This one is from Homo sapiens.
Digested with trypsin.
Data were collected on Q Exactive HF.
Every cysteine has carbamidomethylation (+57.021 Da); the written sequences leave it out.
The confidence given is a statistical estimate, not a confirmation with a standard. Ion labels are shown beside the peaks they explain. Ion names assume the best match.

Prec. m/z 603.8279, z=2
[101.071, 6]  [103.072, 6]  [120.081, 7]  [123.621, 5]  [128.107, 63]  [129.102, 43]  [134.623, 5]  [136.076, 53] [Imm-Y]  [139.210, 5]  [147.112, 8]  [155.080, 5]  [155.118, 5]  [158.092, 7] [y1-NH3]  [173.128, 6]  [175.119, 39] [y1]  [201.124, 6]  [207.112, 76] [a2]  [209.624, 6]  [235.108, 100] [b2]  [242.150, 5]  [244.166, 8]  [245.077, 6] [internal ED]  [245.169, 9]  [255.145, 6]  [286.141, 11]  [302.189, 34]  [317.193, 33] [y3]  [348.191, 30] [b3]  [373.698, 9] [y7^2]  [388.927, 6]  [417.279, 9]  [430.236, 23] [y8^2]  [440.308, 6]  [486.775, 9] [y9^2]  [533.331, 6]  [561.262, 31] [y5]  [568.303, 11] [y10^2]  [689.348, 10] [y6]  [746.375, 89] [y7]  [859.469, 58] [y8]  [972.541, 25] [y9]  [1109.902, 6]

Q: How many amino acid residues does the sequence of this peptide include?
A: It has 11 residues.

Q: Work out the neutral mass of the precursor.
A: A neutral mass of 1205.641 Da follows from (m/z − 1.00728) × 2.

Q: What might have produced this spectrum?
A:
- AYLLGKEDAAR (99%)

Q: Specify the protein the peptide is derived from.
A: Sequestosome-1 (SQSTM1, Q13501), residues 8 to 18.

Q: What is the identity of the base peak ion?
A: That's b2 at m/z 235.108, in other words the first 2 residues (AY), charge 1+.

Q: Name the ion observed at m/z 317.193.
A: What appears at m/z 317.193 is y3, namely the last 3 residues (AAR), charge 1+.